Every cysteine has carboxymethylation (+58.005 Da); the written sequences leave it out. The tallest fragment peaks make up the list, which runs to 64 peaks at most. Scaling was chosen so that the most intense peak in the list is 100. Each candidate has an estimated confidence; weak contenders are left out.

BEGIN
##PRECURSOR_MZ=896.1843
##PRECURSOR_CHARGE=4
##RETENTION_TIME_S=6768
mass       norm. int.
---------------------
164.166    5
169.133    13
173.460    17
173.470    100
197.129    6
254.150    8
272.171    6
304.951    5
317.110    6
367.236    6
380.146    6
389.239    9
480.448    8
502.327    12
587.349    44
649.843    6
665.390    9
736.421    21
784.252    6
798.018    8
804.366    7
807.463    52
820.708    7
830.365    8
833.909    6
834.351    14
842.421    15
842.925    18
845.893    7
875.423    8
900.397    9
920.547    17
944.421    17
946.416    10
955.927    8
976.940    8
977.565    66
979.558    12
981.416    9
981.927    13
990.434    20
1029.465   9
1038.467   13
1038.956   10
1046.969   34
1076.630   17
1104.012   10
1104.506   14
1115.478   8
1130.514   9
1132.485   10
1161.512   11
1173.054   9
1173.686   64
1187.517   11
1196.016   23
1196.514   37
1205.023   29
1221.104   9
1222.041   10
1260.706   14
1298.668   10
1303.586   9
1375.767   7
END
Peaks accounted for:
internal-PV-CO	169.133
internal-PV	197.129
internal-PVG	254.150
internal-NDS	317.110
internal-PVGL	367.236
y3+	389.239
y4+	502.327
y11++	587.349
y5+	665.390
y6+	736.421
y7+	807.463
b7+	834.351
b15++	845.893
y8+	920.547
y9+	977.565
b18-H2O++	981.416
b18-NH3++	981.927
b18++	990.434
b19-NH3++	1038.467
b19++	1046.969
y10+	1076.630
b20++	1104.012
b20++ M+1	1104.506
b10-H2O+	1132.485
b21++	1161.512
y11+	1173.686
b22-H2O++	1196.016
b22-NH3++	1196.514
b22++	1205.023
y12+	1260.706
y13+	1375.767
Interpretation: ESGYM[Oxidation]HIQSTKPDTVGCALNDSPVGLAAYILEK - fairly high
Chemical formula: C155H245N39O54S2; Intensity explained: 61%; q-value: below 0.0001; Measured neutral mass: 3580.708 Da; Order not shown by the fragments: E1-I7, Q8-V15, G16-A18, L31-K33

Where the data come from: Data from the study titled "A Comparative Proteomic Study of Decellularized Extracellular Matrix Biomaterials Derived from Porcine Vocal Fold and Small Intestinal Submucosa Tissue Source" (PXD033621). Organism of origin: Sus scrofa. The sample: material: vocal fold; treatment: native (not decellularized). Digestion was done with trypsin. MS/MS acquired on Orbitrap Fusion.